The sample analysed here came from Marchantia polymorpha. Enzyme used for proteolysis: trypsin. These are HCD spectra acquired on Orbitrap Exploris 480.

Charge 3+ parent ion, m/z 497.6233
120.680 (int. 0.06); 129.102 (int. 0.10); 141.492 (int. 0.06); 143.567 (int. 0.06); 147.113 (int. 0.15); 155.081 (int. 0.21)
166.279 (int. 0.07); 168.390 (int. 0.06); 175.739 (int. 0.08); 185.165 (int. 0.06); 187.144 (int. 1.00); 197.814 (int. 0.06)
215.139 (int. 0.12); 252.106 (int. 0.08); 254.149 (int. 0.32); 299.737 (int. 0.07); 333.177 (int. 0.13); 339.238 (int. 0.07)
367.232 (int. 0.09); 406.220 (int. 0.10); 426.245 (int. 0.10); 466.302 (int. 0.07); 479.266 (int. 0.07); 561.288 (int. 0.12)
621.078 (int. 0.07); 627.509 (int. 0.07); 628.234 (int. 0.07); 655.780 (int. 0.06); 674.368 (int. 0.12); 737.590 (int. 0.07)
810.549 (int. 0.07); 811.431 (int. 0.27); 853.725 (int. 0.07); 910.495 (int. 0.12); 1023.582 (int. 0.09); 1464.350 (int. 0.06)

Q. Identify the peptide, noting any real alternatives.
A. TIPGVIVHLIDGEK
P(correct): 99%

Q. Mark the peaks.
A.
m/z 147.11: y1
m/z 333.18: y3
m/z 561.29: y5
m/z 674.37: y6
m/z 811.43: y7
m/z 406.22: y7^2+
m/z 910.50: y8
m/z 1023.58: y9
m/z 426.25: y12^3+
m/z 215.14: b2
m/z 129.10: y1-H2O
m/z 187.14: a2
m/z 155.08: int. PG
m/z 254.15: int. PGV
m/z 367.23: int. IPGV
m/z 466.30: int. PGVIV